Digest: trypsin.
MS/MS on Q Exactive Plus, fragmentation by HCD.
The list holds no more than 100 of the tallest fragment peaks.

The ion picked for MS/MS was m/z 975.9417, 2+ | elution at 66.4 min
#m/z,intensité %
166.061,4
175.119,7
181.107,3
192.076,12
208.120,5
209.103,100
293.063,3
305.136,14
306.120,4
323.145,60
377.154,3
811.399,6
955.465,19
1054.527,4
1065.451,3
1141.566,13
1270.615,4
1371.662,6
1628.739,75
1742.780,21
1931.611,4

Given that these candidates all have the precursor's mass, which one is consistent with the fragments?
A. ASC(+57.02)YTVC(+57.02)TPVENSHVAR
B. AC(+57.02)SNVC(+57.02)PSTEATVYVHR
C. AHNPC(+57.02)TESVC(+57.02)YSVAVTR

C, peptide AHNPC(+57.02)TESVC(+57.02)YSVAVTR. Matched b and y ions by option: 1 for A, 1 for B and 10 for C.

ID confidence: confident, 99%
Assigned peaks:
175.119	y1
181.107	a2
209.103	b2
305.136	b3-H2O
306.120	b3-NH3
323.145	b3
955.465	y8
1054.527	y9
1141.566	y10
1270.615	y11
1371.662	y12
1628.739	y14
1742.780	y15